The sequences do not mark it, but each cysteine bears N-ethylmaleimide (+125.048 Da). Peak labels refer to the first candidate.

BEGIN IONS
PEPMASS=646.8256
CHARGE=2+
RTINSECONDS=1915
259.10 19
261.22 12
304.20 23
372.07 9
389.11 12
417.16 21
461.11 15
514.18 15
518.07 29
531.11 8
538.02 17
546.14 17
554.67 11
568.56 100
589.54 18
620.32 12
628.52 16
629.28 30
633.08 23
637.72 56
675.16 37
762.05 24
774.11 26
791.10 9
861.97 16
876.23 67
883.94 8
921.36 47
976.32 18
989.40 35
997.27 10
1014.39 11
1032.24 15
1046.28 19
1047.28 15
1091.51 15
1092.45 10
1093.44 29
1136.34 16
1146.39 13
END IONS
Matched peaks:
ion	m/z
y4	461.11
y5 +G	518.07
y6 +D	633.08
y7 +E	762.05
y8 +N	876.23
y9 +L	989.40
y10 +F	1136.34
y10++	568.56
b3 +GVF	304.20
b4 +L	417.16
b5 +N	531.11
b10	1032.24
b11 +N	1146.39
b5-NH3	514.18
b10-H2O	1014.39
a4	389.11
p-H2O++	637.72
Best candidate: GVFLNEDGTVNK
Chance of being right: 99%
PTMs: none; Theoretical neutral mass: 1291.6408 Da; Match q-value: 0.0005; Measured neutral mass: 1291.637 Da; Order not shown by the fragments: G1-V2, T9-V10

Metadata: Cleaved with trypsin. Instrument = Orbitrap Fusion Lumos; fragmentation = CID. Expect fragment mass errors of up to 0.5 m/z.